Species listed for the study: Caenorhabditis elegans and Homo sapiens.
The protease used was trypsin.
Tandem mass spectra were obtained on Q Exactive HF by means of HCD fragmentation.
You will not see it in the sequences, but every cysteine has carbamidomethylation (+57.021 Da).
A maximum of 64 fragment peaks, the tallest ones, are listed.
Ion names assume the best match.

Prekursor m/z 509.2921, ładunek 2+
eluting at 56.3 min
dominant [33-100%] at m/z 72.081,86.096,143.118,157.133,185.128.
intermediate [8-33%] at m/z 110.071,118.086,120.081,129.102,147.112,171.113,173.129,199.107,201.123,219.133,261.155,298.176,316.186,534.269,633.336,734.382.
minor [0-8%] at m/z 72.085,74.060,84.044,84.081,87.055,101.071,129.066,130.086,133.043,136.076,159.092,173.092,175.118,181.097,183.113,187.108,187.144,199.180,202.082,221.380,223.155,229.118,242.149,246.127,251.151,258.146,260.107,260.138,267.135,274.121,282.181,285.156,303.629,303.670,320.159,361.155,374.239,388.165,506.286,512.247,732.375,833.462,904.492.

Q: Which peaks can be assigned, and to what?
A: immonium V 72.081 | immonium T 74.060 | immonium K-NH3 84.081 | immonium L/I 86.096 | immonium N 87.055 | y_1-H2O 129.102 | y_1-NH3 130.086 | immonium C(cam) 133.043 | int. AV-CO 143.118 | y_1 147.112 | a_2 157.133 | int. AV 171.113 | int. VT-CO 173.129 | int. VT-H2O 183.113 | b_2 185.128 | int. VT 201.123 | int. CI-CO 246.127 | int. VC 260.107 | y_2 261.155 | int. CI 274.121 | int. TVC 361.155 | y_3 374.239 | int. CIN 388.165 | y_4 534.269 | y_5 633.336 | y_6 734.382 | y_8 904.492

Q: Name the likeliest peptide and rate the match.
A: {"LAVTVCINK": "99%"}

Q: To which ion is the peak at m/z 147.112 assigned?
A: The peak at m/z 147.112 is assigned to y_1, which represents the last residue (K), charge 1+.

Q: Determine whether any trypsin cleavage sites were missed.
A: Zero.

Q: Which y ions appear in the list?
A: y1, y2, y3, y4, y5, y6 and y8.

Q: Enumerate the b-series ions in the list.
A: b2.